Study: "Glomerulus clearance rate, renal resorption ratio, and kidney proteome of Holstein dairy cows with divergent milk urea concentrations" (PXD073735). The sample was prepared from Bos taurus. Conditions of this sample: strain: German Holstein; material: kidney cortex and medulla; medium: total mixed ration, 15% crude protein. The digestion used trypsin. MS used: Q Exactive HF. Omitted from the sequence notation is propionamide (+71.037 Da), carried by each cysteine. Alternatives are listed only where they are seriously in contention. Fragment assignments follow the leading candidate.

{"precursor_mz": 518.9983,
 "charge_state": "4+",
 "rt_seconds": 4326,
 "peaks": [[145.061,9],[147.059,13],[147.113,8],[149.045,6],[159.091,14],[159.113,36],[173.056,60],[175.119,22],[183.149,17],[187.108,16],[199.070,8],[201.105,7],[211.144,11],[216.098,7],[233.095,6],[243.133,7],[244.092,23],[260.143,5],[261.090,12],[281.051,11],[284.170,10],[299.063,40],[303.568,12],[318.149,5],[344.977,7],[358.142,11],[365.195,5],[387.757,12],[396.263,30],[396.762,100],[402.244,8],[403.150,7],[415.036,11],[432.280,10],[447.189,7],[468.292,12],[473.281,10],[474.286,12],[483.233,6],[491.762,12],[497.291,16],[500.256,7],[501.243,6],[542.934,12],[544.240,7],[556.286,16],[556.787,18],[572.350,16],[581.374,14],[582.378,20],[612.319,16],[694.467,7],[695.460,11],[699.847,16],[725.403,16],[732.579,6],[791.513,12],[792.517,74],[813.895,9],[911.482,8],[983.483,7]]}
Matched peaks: y1 +K (147.113), y4 +GHR (497.291), y5 +D (612.319), y6 +L (725.403), y7 +W (911.482), y8++ +A (491.762), y9++ +E (556.286), y11++ +CL (699.847), y13++ +PM (813.895), y13+++ (542.934), b2 +SV (187.108), b3 +M (318.149), b4 +E (447.189), b5 +P (544.240), a2 (159.113), internal MEP (358.142), imm W (159.091), y9++ isotope (556.787)
Top candidate: SVMEPMCLEAWLDGHRK - 0.99
PTMs: only the fixed ones
Calculated mass: 2071.9642 Da
Precursor mass error: -0.0 ppm
Intensity explained: 26%
Protein: 3-hydroxyanthranilate 3,4-dioxygenase (HAAO, Q0VCA8)
Protein positions: 176-192
Neutral mass: 2071.964 Da
Order not fixed by the main ion series: S1-V2, C7-L8, G14-R16